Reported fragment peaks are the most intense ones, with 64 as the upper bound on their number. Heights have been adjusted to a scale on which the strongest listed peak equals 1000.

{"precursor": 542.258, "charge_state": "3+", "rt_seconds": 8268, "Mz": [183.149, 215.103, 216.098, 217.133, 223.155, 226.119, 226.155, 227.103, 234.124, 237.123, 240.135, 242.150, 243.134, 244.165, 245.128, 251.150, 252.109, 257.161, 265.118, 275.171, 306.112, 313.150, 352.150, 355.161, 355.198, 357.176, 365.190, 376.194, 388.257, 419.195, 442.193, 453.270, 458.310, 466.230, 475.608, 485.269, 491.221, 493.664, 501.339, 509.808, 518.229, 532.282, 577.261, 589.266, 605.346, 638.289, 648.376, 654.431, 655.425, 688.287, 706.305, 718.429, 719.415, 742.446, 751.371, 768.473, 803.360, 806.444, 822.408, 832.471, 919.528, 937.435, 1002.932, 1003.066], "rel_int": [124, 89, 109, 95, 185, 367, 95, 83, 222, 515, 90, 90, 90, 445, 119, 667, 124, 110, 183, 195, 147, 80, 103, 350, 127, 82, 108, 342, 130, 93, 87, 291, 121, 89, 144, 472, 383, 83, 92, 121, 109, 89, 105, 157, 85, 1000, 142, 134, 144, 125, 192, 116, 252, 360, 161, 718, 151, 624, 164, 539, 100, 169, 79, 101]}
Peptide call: M(ox)LQEAVDALFDNSR, 0.99
Modified residues: oxidation on M1 | Molecular formula: C68H109N19O25S | Monoisotopic mass: 1623.7563 Da | Share of listed intensity explained: 21% | Backbone bonds with an ion: 8 of 13 | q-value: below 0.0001 | From protein: DNA-directed RNA polymerase subunit beta' (rpoC, Q8KG14) | Protein positions: 336-349 | Residues the ladder does not order: M1-E4, N12-R14
Ion assignments:
| m/z | ion |
|---|---|
| 245.128 | y2-NH3+ |
| 357.176 | internal-AVDA |
| 376.194 | y3+ |
| 491.221 | y4+ |
| 518.229 | b4+ |
| 589.266 | b5+ |
| 638.289 | y5+ |
| 751.371 | y6+ |
| 803.360 | b7+ |
| 822.408 | y7+ |
| 937.435 | y8+ |
Probably mixed in: TYSPQEISAM(ox)ILQK (3+), giving b2+ 265.118, y2+ 275.171, b3+ 352.150, y3+ 388.257, y4+ 501.339, b5+ 577.261, y5+ 648.376, b6+ 706.305, y6+ 719.415, y7+ 806.444, y8+ 919.528

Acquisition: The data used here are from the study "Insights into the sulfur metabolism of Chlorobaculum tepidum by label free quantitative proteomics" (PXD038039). The analysed material came from Chlorobaculum tepidum TLS. Conditions of this sample: material: whole cell lysate; time: 40 hours post incubation. Proteins were digested with trypsin. Fragmentation was done with HCD.